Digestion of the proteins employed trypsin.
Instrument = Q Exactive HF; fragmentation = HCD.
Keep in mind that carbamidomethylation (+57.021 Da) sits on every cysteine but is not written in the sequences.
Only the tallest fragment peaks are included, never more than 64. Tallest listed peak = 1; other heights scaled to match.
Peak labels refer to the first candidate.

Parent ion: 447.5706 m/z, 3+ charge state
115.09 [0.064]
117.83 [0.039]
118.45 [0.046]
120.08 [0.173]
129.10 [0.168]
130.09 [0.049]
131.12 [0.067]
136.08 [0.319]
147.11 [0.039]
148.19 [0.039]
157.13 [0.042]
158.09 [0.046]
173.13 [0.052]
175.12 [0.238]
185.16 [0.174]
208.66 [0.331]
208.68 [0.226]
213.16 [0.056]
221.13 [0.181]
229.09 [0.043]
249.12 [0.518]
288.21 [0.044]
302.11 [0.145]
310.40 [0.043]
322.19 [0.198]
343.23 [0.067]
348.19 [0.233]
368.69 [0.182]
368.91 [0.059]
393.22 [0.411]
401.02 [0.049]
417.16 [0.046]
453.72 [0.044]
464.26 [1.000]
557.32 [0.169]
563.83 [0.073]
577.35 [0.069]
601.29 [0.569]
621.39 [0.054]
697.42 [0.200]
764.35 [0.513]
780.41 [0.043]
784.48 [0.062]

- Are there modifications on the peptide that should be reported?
  No, there is none to report.

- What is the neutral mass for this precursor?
  1339.690 Da, found by subtracting 1.00728 from the m/z and multiplying the difference by 3.

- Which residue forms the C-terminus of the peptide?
  Residue: arginine (R).

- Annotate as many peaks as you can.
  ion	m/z
F immonium	120.08
Y immonium	136.08
y1-NH3	158.09
a2	173.13
y1	175.12
y2	322.19
internal-YLA	348.19
y3	393.22
y4	464.26
y5	577.35
b5	601.29
b6	764.35

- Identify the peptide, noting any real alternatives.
  SLREDYLAAFR (very strong)

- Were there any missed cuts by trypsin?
  Count: 1. Location: after R3.

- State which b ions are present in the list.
  b5 and b6.

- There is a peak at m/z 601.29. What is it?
  m/z 601.29 corresponds to b5, i.e. the first 5 residues (SLRED), charge 1+.